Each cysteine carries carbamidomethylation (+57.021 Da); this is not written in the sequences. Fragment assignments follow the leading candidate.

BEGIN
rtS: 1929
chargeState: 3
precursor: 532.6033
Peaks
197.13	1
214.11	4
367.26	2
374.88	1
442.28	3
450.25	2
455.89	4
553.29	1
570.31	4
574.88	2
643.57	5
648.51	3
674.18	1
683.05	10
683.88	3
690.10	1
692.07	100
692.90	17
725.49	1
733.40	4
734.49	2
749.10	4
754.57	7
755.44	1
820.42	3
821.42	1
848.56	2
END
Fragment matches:
b2 214.11
y6 2+ 367.26
y4 442.28
y5 570.31
y10 2+ 574.88
y11 2+ 643.57
y12-H2O 2+ 683.05
y12 2+ 692.07
y6 733.40
y6 iso1 734.49
y13 2+ 749.10
y7 820.42
y7 iso1 821.42
Likeliest peptide: VNPHSQLSYQSHAK, 95%
Modifications: none; Monoisotopic mass: 1594.7852 Da; Explained intensity: 76%; Bonds covered: 8 of 13; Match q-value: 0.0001

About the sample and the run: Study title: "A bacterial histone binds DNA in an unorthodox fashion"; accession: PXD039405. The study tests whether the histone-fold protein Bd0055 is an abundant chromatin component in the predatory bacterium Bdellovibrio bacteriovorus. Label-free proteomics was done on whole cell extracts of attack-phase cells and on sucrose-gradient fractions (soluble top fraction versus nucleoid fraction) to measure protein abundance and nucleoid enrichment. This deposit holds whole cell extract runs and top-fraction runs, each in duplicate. Experimental condition: organism: Bdellovibrio bacteriovorus; material: cells; extract: sucrose gradient top fraction (soluble cytosolic proteins); method: LTQ Orbitrap Velos, CID, 120 min stepped gradient. Proteolysis was carried out with trypsin. Tandem mass spectra were obtained by CID. Expect fragment mass errors of up to 0.5 m/z.